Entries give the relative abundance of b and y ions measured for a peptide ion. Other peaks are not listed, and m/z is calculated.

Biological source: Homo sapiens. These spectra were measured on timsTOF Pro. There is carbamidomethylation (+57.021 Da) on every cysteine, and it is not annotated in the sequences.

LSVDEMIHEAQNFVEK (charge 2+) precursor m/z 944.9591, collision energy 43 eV
{375.224, 91.4} = y3;{544.261, 76.2} = b5;{636.335, 67.6} = y5;{788.386, 36.2} = b7;{835.431, 73.3} = y7;{964.473, 38.1} = y8;{1101.532, 42.8} = y9;{1253.583, 100.0} = b11

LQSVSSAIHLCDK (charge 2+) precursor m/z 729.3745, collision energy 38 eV
{422.170, 24.3} = y3;{428.250, 52.6} = b4;{535.254, 100.0} = y4;{785.397, 22.4} = y6;{856.435, 69.1} = y7;{943.467, 5.9} = y8;{1030.499, 35.5} = y9;{1129.567, 5.9} = y10;{1216.599, 92.1} = y11

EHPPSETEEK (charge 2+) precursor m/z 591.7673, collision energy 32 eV
{267.109, 71.0} = b2;{506.246, 58.5} = y4;{722.320, 49.3} = y6;{819.373, 100.0} = y7;{907.379, 55.3} = b8;{916.426, 51.3} = y8

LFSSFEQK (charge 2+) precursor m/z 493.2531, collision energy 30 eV
{348.192, 100.0} = b3;{551.282, 81.0} = y4;{638.314, 68.3} = y5;{725.346, 49.2} = y6;{872.415, 73.8} = y7

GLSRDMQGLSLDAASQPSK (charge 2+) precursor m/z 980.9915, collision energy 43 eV
{617.325, 38.1} = y6;{688.362, 53.6} = y7;{803.389, 26.8} = y8;{845.393, 72.2} = b8;{1003.505, 100.0} = y10;{1116.589, 86.6} = y11;{1173.611, 94.8} = y12;{1301.670, 99.0} = y13;{1547.737, 13.4} = y15

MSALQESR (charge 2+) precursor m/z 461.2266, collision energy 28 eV
{262.151, 35.6} = y2;{290.117, 21.2} = b3;{391.194, 46.2} = y3;{519.252, 100.0} = y4;{632.336, 36.0} = y5;{703.373, 54.8} = y6;{790.405, 100.0} = y7

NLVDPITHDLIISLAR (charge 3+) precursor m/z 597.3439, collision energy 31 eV
{359.240, 47.9} = y3;{446.272, 35.4} = y4;{519.309, 48.4} = y9²⁺;{559.356, 40.9} = y5;{672.440, 52.5} = y6;{674.901, 100.0} = y12²⁺;{732.414, 23.3} = y13²⁺;{781.949, 43.7} = y14²⁺;{785.524, 37.2} = y7;{900.551, 38.6} = y8;
{1037.610, 37.7} = y9;{1138.658, 49.3} = y10

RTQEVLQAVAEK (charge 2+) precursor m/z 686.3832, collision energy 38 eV
{276.155, 53.5} = y2;{347.193, 55.2} = y3;{446.261, 43.7} = y4;{517.298, 33.9} = y5;{614.326, 100.0} = b5;{727.410, 40.2} = b6;{855.468, 59.8} = b7;{926.505, 38.5} = b8;{1025.574, 9.8} = b9;{1096.611, 35.1} = b10;
{1225.654, 44.3} = b11

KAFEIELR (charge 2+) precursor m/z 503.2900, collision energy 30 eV
{288.203, 93.3} = y2;{417.246, 72.3} = y3;{530.330, 53.8} = y4;{659.372, 67.2} = y5;{806.441, 100.0} = y6;{877.478, 75.6} = y7